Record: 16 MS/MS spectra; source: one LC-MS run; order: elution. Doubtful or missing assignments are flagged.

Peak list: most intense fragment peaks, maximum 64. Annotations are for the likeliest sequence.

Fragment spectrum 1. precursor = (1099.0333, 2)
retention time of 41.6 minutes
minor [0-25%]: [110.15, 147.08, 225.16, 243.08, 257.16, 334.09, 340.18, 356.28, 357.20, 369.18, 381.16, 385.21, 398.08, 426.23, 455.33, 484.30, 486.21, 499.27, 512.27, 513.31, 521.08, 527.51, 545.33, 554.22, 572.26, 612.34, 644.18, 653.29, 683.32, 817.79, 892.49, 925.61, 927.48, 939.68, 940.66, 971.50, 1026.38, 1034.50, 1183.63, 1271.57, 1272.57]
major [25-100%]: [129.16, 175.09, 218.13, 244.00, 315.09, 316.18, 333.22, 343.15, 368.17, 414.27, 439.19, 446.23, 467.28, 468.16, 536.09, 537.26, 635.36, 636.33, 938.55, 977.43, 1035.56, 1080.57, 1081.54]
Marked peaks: y1 at 175.09, y4 at 512.27, y8 at 938.55, y11 at 1183.63, b2 at 129.16, b3 at 244.00, b4 at 343.15, b5 at 414.27, b6 at 545.33, b10 at 925.61, b8-H2O at 683.32, a4 at 315.09, imm. H at 110.15, y8 iso1 at 939.68
Possible peptides:
1) AGDVAMGVSHSGTSPETVHSLR via the M+2 peak - 90%
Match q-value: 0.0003

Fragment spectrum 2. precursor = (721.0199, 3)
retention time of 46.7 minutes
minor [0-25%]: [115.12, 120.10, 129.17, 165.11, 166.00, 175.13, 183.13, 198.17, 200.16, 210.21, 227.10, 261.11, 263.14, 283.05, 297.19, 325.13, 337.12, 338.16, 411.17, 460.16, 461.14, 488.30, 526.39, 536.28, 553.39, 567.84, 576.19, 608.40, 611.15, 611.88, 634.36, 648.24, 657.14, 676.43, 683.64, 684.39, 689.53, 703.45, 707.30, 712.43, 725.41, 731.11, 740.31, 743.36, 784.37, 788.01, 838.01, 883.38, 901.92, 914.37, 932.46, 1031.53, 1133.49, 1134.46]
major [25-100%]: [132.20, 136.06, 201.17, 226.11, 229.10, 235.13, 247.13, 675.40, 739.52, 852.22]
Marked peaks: y1 at 132.20, y2 at 247.13, y6 at 684.39, y18²⁺ at 1031.53, b2 at 263.14, b6 at 634.36, b10²⁺ at 576.19, b11²⁺ at 611.15, b12²⁺ at 675.40, b13²⁺ at 739.52, b14²⁺ at 788.01, b15²⁺ at 852.22, b16²⁺ at 901.92, b5-NH3 at 488.30, a2 at 235.13, y16²⁺ or a8 at 914.37, imm. Y at 136.06
Possible peptides:
1) VYAGNEH[Carbamidomethyl]NHAAQQPQVLDI - 35%
2) VYAGNEHNH[Carbamidomethyl]AAQQPQVLDI - 35%
Positional isomers that this scan does not fully resolve.

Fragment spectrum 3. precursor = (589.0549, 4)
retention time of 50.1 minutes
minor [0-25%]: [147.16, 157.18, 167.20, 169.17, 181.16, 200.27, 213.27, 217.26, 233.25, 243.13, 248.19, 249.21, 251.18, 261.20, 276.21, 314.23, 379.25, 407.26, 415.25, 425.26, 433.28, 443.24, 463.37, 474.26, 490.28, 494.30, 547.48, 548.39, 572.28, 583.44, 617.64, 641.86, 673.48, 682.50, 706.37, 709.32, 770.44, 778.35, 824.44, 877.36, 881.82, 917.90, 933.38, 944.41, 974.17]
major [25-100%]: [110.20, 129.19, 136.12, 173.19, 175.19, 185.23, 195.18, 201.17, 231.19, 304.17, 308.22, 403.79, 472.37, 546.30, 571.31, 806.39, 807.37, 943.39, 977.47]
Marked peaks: y1 at 175.19, y2 at 304.17, y3 at 433.28, y3²⁺ at 217.26, y4 at 546.30, y5 at 709.32, y6 at 806.39, y6²⁺ at 403.79, y7 at 943.39, y7²⁺ at 472.37, y10²⁺ at 682.50, y13²⁺ at 824.44, y16²⁺ at 974.17, b2 at 213.27, b4 at 407.26, b7 at 706.37, b9 at 877.36, b12²⁺ at 641.86, y3-H2O at 415.25, b2-H2O at 195.18, a2 at 185.23, a4 at 379.25, imm. H at 110.20, imm. Y at 136.12, y4 iso1 at 547.48, y6 iso1 at 807.37, y7 iso1 at 944.41
Possible peptides:
1) VIGHLAN[Deamidated]GNLEYKHPYLEER - 95%
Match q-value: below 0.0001

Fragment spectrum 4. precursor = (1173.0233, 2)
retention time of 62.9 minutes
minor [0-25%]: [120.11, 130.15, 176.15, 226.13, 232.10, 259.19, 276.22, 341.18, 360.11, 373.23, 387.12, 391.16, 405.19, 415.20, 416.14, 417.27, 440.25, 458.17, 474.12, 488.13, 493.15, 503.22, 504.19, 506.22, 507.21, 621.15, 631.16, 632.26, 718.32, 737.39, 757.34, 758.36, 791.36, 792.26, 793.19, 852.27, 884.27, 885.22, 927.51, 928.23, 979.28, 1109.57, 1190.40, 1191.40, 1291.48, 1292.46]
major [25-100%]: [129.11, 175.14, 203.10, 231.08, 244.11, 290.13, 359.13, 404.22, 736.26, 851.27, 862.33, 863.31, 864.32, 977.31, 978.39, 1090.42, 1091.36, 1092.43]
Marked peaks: y1 at 175.14, y2 at 290.13, y3 at 404.22, y4 at 503.22, y5 at 632.26, y6 at 792.26, y8 at 978.39, y9 at 1091.36, y10 at 1190.40, y11 at 1291.48, b2 at 231.08, b4 at 493.15, b5 at 621.15, b6 at 736.26, y3-NH3 at 387.12, b6-H2O at 718.32, a2 at 203.10, imm. F at 120.11, b6 iso1 at 737.39, y8 iso1 at 979.28, y9 iso1 at 1092.43, y11 iso1 at 1292.46
Possible peptides:
1) TEFDKDNGFTVLDAC[Carbamidomethyl]Q[Deamidated]VNDR - 45%
2) TEFDKDNGFTVLDAC[Carbamidomethyl]QVN[Deamidated]DR - 25%
3) TEFDKDN[Deamidated]GFTVLDAC[Carbamidomethyl]QVNDR - 10%
Positional isomers that this scan does not fully resolve.

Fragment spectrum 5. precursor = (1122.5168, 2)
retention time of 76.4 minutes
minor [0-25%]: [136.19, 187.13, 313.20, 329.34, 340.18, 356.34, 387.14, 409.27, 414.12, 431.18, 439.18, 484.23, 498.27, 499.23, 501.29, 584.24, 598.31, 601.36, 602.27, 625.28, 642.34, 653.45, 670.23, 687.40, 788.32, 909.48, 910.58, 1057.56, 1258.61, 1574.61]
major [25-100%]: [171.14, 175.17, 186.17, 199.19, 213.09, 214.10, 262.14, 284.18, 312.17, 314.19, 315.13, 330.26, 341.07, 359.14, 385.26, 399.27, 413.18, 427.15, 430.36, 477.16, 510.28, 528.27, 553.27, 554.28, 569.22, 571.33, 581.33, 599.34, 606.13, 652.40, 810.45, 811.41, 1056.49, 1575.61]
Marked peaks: y1 at 175.17, y2 at 262.14, y4 at 477.16, y7 at 810.45, y8 at 909.48, y9 at 1056.49, b2 at 199.19, b3 at 314.19, b4 at 413.18, b5 at 528.27, b6 at 599.34, b7 at 670.23, b5-H2O at 510.28, b6-H2O at 581.33, b7-H2O at 652.40, a2 at 171.14, a4 at 385.26, a6 at 571.33, a7 at 642.34, imm. Y at 136.19, b4 iso1 at 414.12, b7-H2O iso1 at 653.45, y7 iso1 at 811.41, y9 iso1 at 1057.56
Possible peptides:
1) TPDVN[Deamidated]AAPGYSNFVGFETNSR - 90%

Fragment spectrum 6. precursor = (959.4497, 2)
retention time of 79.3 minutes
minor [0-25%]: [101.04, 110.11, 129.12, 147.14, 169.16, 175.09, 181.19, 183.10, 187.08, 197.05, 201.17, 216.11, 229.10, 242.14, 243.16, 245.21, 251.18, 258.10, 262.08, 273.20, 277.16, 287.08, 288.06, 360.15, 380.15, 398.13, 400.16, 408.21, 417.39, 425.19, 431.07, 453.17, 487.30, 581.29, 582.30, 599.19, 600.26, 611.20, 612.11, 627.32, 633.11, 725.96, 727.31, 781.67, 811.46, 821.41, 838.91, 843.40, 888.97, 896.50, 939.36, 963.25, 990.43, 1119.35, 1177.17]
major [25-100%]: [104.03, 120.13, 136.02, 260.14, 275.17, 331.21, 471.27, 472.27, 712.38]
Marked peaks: y1 at 147.14, y2 at 262.08, y3 at 425.19, y4 at 611.20, b2 at 260.14, b3 at 331.21, y1-H2O at 129.12, y3-NH3 at 408.21, y6-H2O at 821.41, b2-H2O at 242.14, b4-H2O at 400.16, imm. F at 120.13, imm. Y at 136.02
Possible peptides:
1) MQASQFSAQVLDWYDK via the M+1 peak - 99%
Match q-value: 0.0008

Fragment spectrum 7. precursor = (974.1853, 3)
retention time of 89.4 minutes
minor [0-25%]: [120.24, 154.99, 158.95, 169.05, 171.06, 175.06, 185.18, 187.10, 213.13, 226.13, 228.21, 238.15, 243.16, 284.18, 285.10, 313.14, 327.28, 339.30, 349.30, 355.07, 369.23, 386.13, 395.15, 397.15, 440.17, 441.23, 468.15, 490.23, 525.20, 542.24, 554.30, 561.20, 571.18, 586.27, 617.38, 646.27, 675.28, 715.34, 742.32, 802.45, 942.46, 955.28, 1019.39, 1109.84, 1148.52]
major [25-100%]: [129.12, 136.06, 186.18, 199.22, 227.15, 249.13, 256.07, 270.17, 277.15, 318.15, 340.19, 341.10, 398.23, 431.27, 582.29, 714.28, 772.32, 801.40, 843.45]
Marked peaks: y4 at 318.15, y6 at 617.38, y7 at 714.28, y8 at 801.40, y10 at 1019.39, y11 at 1148.52, y21²⁺ at 1109.84, b2 at 277.15, y1-H2O at 129.12, y2-H2O at 186.18, y3-H2O at 243.16, a2 at 249.13, y5 or b4 at 431.27, imm. Y at 136.06, imm. W at 158.95, y7 iso1 at 715.34, y8 iso1 at 802.45
Possible peptides:
1) LYGPTGIGVLYGKPELLEAM[Oxidation]SPWLGGGK via the M+1 peak - 90%
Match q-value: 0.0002

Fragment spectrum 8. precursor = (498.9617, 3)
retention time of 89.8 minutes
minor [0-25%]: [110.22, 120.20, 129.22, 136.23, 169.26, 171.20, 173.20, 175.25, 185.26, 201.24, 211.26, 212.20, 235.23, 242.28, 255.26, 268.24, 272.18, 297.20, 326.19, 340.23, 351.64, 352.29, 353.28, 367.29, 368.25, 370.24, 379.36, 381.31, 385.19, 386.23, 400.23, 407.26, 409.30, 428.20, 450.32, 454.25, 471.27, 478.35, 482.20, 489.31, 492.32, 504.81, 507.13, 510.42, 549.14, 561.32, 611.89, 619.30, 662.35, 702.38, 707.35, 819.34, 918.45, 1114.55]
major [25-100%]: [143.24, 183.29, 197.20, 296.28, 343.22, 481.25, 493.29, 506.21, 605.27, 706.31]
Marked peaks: y2 at 272.18, y3 at 343.22, y4 at 506.21, y5 at 605.27, y6 at 706.31, y7 at 819.34, y8 at 918.45, y10 at 1114.55, b2 at 171.20, b3 at 268.24, b4 at 381.31, b5 at 478.35, b8-H2O²⁺ at 386.23, a2 at 143.24, a5 at 450.32, y4 iso1 at 507.13, y6 iso1 at 707.35
Possible peptides:
1) GLPIPVVITVYAD[Dehydrated]R - 90%
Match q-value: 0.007

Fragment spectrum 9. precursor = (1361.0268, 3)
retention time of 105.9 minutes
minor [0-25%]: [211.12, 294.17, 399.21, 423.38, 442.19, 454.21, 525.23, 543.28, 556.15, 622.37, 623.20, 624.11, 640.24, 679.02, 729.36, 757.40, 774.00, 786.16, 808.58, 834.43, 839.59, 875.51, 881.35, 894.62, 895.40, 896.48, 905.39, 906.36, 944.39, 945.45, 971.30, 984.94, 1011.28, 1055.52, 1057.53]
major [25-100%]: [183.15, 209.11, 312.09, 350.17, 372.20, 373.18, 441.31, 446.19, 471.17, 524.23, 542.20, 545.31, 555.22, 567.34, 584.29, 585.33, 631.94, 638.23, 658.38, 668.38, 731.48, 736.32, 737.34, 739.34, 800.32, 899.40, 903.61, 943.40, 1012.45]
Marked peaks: y4 at 446.19, y5 at 545.31, y6 at 658.38, y7 at 757.40, y10 at 1055.52, y21²⁺ at 1057.53, b7 at 834.43, b8 at 905.39, b11²⁺ at 631.94, b15²⁺ at 839.59, b17²⁺ at 903.61, b18²⁺ at 984.94, b2-H2O at 183.15, b3-H2O at 312.09, b5-H2O at 542.20
Possible peptides:
1) ISEETHHALTE[Methyl]LSTNAGYPITETLSGSGDLGQVLVDAIK - 35%

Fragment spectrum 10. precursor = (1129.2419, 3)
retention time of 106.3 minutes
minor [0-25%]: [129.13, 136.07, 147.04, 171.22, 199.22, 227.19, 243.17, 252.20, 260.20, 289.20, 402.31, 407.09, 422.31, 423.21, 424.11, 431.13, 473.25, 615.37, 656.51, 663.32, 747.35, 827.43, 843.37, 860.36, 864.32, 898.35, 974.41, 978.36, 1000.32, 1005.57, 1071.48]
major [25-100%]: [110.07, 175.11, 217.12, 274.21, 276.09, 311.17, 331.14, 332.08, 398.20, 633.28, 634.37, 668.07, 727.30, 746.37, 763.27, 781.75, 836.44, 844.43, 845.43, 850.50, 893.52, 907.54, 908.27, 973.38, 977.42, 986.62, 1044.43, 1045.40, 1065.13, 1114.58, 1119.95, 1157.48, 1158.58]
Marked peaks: y1 at 175.11, y7 at 844.43, y8 at 973.38, y9 at 1044.43, y10 at 1157.48, y14²⁺ at 843.37, b2 at 243.17, b6 at 727.30, b7 at 864.32, b8 at 977.42, b11²⁺ at 668.07, b13²⁺ at 781.75, b14²⁺ at 850.50, b15²⁺ at 907.54, b16²⁺ at 1000.32, b17²⁺ at 1065.13, b18²⁺ at 1114.58, y7-NH3 at 827.43, b15-H2O²⁺ at 898.35, imm. H at 110.07, y7 iso1 at 845.43, y8 iso1 at 974.41, b8 iso1 at 978.36, y9 iso1 at 1045.40, y10 iso1 at 1158.58
Possible peptides:
1) LEVNRDHLLDELDHNWEVLAEPIQTVMR via the M+1 peak - 99%
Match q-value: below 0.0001

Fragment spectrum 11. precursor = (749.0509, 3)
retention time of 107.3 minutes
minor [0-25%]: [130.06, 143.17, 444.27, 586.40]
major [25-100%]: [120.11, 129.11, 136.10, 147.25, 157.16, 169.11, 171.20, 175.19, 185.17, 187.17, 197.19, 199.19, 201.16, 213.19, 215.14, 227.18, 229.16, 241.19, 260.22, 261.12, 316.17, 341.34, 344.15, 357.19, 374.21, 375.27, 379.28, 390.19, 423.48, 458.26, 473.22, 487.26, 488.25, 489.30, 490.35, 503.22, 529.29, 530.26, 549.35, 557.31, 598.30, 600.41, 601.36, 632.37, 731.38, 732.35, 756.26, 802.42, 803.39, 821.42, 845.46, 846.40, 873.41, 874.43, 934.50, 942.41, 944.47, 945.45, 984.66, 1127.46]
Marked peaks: y1 at 147.25, y4 at 390.19, y5 at 503.22, y6 at 632.37, y7 at 731.38, y8 at 802.42, y9 at 873.41, y10 at 944.47, b2 at 197.19, b3 at 344.15, b4 at 458.26, b9 at 845.46, y1-H2O at 129.11, b6-H2O at 598.30, a2 at 169.11, a3 or y3-NH3 at 316.17, b5 or y11²⁺ at 529.29, imm. F at 120.11, y8 iso1 at 803.39
Possible peptides:
1) [Delta:H(2)C(2)]-IGFNASTGALDDLAAAVELGGEK - 90%
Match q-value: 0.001
Species: Salmonella phage

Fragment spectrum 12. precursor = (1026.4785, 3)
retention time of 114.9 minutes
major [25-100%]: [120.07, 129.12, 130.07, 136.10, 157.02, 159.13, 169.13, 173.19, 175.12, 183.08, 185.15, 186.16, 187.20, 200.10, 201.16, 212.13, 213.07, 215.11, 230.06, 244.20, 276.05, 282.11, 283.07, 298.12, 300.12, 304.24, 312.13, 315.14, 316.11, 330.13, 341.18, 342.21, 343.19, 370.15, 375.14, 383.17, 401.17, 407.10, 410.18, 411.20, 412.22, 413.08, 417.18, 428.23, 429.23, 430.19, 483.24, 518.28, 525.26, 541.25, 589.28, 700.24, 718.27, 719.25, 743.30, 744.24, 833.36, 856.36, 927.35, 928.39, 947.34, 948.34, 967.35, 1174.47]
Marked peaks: y1 at 175.12, y2 at 304.24, y3 at 417.18, y4 at 518.28, y5 at 589.28, y6 at 718.27, y7 at 833.36, y8 at 947.34, y10 at 1174.47, b3 at 330.13, b6 at 743.30, b7 at 856.36, b8 at 927.35, y1-H2O at 157.02, imm. W at 159.13, y6 iso1 at 719.25
Possible peptides:
1) EAEVK[Carbamidomethyl]ELAGWMC[Carbamidomethyl]DVLDNINDEATIER - 70%

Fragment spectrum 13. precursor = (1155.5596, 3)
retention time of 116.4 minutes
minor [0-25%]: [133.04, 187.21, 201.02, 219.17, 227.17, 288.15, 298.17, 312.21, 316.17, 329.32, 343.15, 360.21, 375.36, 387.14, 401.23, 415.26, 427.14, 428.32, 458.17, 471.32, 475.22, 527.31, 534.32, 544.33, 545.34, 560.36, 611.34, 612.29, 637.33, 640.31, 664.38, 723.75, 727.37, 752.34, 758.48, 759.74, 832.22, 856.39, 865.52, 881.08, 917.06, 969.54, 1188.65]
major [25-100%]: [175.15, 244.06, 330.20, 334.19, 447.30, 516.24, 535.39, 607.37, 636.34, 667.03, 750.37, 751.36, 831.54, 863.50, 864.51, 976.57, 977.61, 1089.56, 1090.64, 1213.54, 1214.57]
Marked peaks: y1 at 175.15, y2 at 288.15, y3 at 375.36, y4 at 535.39, y5 at 636.34, y6 at 750.37, y7 at 863.50, y8 at 976.57, y9 at 1089.56, b2 at 219.17, b3 at 334.19, b4 at 447.30, b5 at 560.36, b15²⁺ at 832.22, b17²⁺ at 917.06, b2-H2O at 201.02, b3-H2O at 316.17, y10 or b22²⁺ at 1188.65, y5 iso1 at 637.33, y6 iso1 at 751.36, y7 iso1 at 864.51, y8 iso1 at 977.61
Possible peptides:
1) M[Oxidation]ADLLDATHGYQ[Deamidated]LTDVAEEADVLLLNTC[Carbamidomethyl]SIR - 70%
2) M[Oxidation]ADLLDATHGYQLTDVAEEADVLLLNTC[Carbamidomethyl]SIR via the M+1 peak - 10%
The 1 Da shift has two readings: isotope or deamidation.

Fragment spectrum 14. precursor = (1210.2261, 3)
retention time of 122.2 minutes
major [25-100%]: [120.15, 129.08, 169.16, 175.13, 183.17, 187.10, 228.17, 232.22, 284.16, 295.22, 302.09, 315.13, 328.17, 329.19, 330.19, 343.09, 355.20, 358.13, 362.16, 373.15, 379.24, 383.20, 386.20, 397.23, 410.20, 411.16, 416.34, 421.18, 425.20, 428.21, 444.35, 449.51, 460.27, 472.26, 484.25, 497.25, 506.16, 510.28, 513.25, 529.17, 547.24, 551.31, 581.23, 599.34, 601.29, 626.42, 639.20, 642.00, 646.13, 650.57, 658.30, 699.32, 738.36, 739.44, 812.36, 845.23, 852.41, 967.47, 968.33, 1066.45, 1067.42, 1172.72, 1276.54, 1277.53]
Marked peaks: y1 at 175.13, y2 at 232.22, y3 at 379.24, y6 at 738.36, y7 at 852.41, y8 at 967.47, y8²⁺ at 484.25, y9 at 1066.45, y11 at 1276.54, b3 at 302.09, b4 at 373.15, b4²⁺ at 187.10, b5 at 472.26, y3-NH3 at 362.16, imm. F at 120.15, y9 iso1 at 1067.42, y11 iso1 at 1277.53
Possible peptides:
1) DDAAVYDLGN[Deamidated]GTSIISTTDFFM[Oxidation]PIVDNPFDFGR via the M+1 peak - 80%
2) DDAAVYDLGNGTSIISTTDFFM[Oxidation]PIVDNPFDFGR via the M+2 peak - 5%
The 1 Da shift has two readings: isotope or deamidation.

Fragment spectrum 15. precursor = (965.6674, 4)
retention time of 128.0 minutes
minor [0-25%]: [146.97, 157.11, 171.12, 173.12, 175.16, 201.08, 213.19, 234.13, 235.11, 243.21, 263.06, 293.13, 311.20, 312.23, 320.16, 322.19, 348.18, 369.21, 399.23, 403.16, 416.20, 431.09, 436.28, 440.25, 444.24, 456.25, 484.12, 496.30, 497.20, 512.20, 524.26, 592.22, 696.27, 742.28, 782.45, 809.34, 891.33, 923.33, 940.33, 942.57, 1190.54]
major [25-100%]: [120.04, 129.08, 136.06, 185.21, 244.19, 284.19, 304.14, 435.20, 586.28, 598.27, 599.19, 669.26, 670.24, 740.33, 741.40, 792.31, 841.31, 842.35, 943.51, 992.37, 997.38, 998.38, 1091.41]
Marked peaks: y1 at 146.97, y2 at 234.13, y3 at 348.18, y4 at 435.20, y5 at 598.27, y6 at 669.26, y7 at 740.33, y8 at 841.31, y9 at 940.33, y10 at 997.38, b2 at 243.21, b6 at 696.27, b7 at 809.34, b8 at 923.33, y1-H2O at 129.08, b7-NH3 at 792.31, b9-H2O at 992.37, imm. F at 120.04, imm. Y at 136.06, y8 iso1 at 842.35, y10 iso1 at 998.38
Possible peptides:
1) NQDNHSINSQN[Deamidated]GDGVGYTMAYEFDGFGVTAAYSNSK - 70%
2) NQDNHSINSQ[Deamidated]NGDGVGYTMAYEFDGFGVTAAYSNSK - 5%
Positional isomers that this scan does not fully resolve.

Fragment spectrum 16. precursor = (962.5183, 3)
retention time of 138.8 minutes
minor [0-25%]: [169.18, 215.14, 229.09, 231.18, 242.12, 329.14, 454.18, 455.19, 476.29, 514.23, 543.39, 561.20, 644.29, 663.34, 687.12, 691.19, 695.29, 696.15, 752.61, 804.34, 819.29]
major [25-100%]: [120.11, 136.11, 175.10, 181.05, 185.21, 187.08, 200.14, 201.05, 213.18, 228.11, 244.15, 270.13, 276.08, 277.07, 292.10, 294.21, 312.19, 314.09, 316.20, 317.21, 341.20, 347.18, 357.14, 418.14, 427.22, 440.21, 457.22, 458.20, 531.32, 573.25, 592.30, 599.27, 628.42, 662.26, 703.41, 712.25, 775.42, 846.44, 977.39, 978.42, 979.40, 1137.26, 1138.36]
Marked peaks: y1 at 175.10, y3 at 347.18, y4 at 418.14, y5 at 531.32, y6 at 662.26, y7 at 775.42, y8 at 846.44, y9 at 977.39, y22²⁺ at 1138.36, b2 at 213.18, b8²⁺ at 440.21, b9 at 978.42, b13²⁺ at 712.25, y3-H2O at 329.14, y5-NH3 at 514.23, y6-H2O at 644.29, b5-H2O at 592.30, a2 at 185.21
Possible peptides:
1) IVLM[Oxidation]HTPAVLTETVADTVMALMLATAR via the M+1 peak - 95%
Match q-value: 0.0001

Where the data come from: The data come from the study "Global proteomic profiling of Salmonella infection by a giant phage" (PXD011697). The material is from Salmonella phage SPN3US. enzyme=trypsin. MS instrument: Orbitrap Fusion Lumos. Fragments were measured at unit resolution, so match them within 0.5 m/z.